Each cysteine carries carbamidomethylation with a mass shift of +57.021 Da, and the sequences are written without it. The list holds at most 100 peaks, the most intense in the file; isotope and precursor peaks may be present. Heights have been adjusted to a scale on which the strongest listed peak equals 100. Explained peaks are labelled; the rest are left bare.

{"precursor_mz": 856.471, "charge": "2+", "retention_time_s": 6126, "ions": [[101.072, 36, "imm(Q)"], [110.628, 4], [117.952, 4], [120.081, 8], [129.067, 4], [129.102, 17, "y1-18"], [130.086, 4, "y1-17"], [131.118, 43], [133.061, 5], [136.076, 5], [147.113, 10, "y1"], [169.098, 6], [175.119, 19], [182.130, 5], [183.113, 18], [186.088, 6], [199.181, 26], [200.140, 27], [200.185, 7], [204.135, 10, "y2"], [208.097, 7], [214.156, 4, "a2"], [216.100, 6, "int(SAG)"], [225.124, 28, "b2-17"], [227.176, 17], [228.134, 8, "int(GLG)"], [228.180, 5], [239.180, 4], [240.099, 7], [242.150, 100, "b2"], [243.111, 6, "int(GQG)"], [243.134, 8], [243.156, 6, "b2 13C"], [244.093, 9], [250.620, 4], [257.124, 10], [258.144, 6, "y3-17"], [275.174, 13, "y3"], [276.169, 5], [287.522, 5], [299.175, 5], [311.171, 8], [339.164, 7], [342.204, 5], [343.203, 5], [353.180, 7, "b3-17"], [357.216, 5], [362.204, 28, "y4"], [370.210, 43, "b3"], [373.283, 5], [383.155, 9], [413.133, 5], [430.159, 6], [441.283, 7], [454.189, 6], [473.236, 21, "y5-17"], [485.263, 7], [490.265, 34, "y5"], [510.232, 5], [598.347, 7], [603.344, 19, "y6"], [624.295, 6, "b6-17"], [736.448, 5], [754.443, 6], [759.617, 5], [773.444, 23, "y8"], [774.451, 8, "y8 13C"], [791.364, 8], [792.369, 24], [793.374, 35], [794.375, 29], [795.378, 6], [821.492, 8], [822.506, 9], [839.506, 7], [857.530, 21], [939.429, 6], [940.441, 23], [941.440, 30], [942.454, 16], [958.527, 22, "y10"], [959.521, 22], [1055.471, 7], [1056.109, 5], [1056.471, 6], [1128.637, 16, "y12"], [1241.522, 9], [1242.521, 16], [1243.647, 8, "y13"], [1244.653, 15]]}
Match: LQQVN(deam)GLGQGLIQSAGK 0.99
Mods: deamidation on N5; Intensity explained: 42%; Cleavages seen: 12 of 16; Observed mass: 1710.927 Da; Order not fixed by the main ion series: L1-Q2, G6-L7, G8-Q9, G10-L11

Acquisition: This one is from Homo sapiens. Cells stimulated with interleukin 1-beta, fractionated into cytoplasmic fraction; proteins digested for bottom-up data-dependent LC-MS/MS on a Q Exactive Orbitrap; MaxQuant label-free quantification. Conditions of this sample: strain: HUVEC (primary human umbilical vein endothelial cells); material: endothelial cells; treatment: interleukin 1-beta; extract: cytoplasmic fraction; method: Q Exactive, data-dependent acquisition, label-free. Proteins were subjected to digestion with trypsin. Fragmentation by HCD.